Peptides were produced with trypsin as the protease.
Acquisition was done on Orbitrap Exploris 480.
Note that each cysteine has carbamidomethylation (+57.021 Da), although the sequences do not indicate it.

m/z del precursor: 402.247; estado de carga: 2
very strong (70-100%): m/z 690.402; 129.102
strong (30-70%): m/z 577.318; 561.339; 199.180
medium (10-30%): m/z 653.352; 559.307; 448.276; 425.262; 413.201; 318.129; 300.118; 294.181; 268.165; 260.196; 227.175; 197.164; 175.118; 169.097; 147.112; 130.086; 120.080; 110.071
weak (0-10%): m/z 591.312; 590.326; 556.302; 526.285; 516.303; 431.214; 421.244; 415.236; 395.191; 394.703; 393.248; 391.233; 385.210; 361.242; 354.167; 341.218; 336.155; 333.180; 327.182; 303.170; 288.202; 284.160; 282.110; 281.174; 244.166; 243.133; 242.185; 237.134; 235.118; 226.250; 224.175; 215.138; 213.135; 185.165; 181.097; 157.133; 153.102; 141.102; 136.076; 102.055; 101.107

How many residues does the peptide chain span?
A total of 7 residues.

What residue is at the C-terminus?
K (lysine).

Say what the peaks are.
147.112 → y(1) +K
260.196 → y(2) +L
361.242 → y(3) +T
448.276 → y(4) +S
577.318 → y(5) +E
690.402 → y(6) +L
227.175 → b(2) +IL
129.102 → y(1)-H2O
130.086 → y(1)-NH3
242.185 → y(2)-H2O
559.307 → y(5)-H2O
526.285 → b(5)-H2O
199.180 → a(2)
215.138 → int TL
243.133 → int LE
300.118 → int EST-H2O
318.129 → int EST
431.214 → int LEST
101.107 → K immonium
102.055 → E immonium

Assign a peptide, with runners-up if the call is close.
ILESTLK [almost certain]

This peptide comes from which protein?
Vitamin D-binding protein (GC, Q3MHN5, Bos taurus), residues 363 to 369.

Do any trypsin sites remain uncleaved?
The peptide contains none.

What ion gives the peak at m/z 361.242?
The ion at m/z 361.242 is y(3), corresponding to the last 3 residues (TLK), charge 1+.